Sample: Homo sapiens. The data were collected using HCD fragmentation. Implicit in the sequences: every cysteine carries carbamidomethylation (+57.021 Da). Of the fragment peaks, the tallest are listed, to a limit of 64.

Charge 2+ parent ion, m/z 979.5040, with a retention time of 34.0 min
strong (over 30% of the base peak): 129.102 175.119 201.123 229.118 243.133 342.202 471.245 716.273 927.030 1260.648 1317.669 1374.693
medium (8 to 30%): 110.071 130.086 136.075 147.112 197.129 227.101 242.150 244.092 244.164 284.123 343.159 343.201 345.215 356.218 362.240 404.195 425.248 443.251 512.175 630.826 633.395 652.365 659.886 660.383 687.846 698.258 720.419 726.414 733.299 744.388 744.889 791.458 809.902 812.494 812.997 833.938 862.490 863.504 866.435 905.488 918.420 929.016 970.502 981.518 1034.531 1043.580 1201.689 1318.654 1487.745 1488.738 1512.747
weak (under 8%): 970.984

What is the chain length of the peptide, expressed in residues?
Residues: 20.

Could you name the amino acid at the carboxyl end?
K (lysine).

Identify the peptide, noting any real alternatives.
DILELGGPEGDAASGTISKK (confidence 99%)

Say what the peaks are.
147.112 -> y(1), 362.240 -> y(3), 633.395 -> y(6), 720.419 -> y(7), 791.458 -> y(8), 862.490 -> y(9), 1034.531 -> y(11), 1260.648 -> y(13), 630.826 -> y(13)(2+), 1317.669 -> y(14), 1374.693 -> y(15), 687.846 -> y(15)(2+), 1487.745 -> y(16), 744.388 -> y(16)(2+), 229.118 -> b(2), 342.202 -> b(3), 471.245 -> b(4), 129.102 -> y(1)-H2O, 130.086 -> y(1)-NH3, 345.215 -> y(3)-NH3, 201.123 -> a(2), 443.251 -> a(4), 970.502 -> precursor-H2O(2+), 970.984 -> precursor-NH3(2+), 227.101 -> internal-PE, 243.133 -> internal-LE, 244.092 -> internal-GDA, 284.123 -> internal-GPE, 356.218 -> internal-ILE, 744.889 -> y(16)(2+) iso1, 1488.738 -> y(16) iso1